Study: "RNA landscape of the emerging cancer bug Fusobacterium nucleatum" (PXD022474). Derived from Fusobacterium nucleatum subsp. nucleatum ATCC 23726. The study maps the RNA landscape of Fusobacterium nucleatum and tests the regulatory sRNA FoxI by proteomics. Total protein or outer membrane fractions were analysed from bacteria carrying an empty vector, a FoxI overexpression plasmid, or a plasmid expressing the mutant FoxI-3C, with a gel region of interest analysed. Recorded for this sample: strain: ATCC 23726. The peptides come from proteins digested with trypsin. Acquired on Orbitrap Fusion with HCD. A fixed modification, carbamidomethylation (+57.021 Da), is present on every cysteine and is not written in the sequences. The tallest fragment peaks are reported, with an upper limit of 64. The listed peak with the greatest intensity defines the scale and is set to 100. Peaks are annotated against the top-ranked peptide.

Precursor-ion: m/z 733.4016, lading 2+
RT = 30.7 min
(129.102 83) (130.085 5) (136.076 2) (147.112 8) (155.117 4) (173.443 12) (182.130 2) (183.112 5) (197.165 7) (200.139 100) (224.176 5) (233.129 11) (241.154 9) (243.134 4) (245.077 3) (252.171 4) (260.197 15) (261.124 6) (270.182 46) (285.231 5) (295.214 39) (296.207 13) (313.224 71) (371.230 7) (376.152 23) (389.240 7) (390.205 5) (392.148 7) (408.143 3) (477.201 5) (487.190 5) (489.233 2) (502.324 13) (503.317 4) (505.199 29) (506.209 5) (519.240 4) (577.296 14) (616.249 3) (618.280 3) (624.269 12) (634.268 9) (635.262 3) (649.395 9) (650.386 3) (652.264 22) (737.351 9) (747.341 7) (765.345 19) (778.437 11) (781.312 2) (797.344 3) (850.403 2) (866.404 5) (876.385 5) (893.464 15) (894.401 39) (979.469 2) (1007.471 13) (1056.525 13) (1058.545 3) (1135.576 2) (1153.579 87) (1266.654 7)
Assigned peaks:
200.139  b2
1153.579  y9
129.102  y1-H2O
313.224  b3
295.214  b3-H2O
376.152  internal PYD
652.264  internal PYDEF
765.345  internal PYDEFL
260.197  y2
893.464  y7
577.296  y9^2+
1056.525  y8
502.324  y4
233.129  internal PY-CO
778.437  y6
649.395  y5
147.112  y1
392.148  internal DEF
371.230  y3-H2O
1266.654  y10
389.240  y3
261.124  internal PY
285.231  a3
390.205  internal EFL
130.085  y1-NH3
183.112  b2-NH3
243.134  internal LE
245.077  internal DE
408.143  internal YDE
1135.576  y9-H2O
136.076  immonium Y
182.130  b2-H2O
489.233  internal IPYD
Peptide call: AKIPYDEFLEIK
Probability: 0.99
Formula: C70H108N14O20
Cleavages seen: 10 of 11
Protein match: Alcohol dehydrogenase, iron-dependent (HMPREF0397_0443, D5RB58)
Taxon: Fusobacterium nucleatum